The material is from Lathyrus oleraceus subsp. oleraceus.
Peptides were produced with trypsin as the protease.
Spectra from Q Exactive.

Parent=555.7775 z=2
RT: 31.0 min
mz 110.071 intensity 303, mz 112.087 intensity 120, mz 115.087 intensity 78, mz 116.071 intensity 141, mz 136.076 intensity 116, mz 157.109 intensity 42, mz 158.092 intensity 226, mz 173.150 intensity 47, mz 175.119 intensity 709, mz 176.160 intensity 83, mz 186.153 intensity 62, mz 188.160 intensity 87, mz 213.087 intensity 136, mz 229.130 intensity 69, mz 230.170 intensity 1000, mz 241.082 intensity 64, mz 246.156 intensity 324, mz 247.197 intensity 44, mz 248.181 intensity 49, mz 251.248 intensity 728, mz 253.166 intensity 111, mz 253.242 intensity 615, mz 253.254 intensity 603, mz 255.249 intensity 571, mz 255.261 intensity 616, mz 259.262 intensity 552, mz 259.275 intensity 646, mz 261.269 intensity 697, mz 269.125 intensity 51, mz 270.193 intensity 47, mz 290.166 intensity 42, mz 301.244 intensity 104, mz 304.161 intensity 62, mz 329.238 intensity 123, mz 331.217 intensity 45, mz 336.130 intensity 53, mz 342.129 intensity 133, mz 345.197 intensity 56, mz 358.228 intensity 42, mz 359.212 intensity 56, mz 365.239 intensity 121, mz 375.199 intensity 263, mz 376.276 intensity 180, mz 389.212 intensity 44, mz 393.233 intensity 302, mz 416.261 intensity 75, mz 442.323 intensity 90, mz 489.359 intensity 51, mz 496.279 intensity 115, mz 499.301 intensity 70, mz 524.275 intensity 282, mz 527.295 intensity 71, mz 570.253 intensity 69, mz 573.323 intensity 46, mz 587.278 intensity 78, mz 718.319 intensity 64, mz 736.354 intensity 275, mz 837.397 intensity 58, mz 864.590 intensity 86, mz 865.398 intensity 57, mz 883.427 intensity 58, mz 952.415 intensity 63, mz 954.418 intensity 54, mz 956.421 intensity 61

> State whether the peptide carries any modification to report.
Yes, the following: a TMT 6/10/11-plex tag on the N-terminus.

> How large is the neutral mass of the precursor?
1109.540 Da, i.e. (m/z − 1.00728) × 2.

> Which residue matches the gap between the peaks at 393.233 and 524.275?
The gap comes to 131.042. The residue that fits is methionine (M), residue mass 131.040.

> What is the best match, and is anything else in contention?
[TMT6plex]-YMPDEAR (fairly confident)

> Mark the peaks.
175.119 y1 +R, 246.156 y2 +A, 375.199 y3 +E, 587.278 y5 +PD, 718.319 y6 +M, 393.233 b1 +[TMT6plex]-Y, 524.275 b2 +M, 736.354 b4 +PD, 865.398 b5 +E, 157.109 y1-H2O, 158.092 y1-NH3, 229.130 y2-NH3, 570.253 y5-NH3, 365.239 a1, 496.279 a2, 837.397 a5, 342.129 PDE internal, 112.087 Imm-R-NH3, 136.076 Imm-Y, 230.170 cleaved tag

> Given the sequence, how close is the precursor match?
Calc. m/z 555.7762, error +2.4 ppm.

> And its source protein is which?
Eukaryotic translation initiation factor 4C (KIW84_045381, A0A9D4XNP3, Pisum sativum), residues 134 to 140; it is shared, with other genes numbering 1.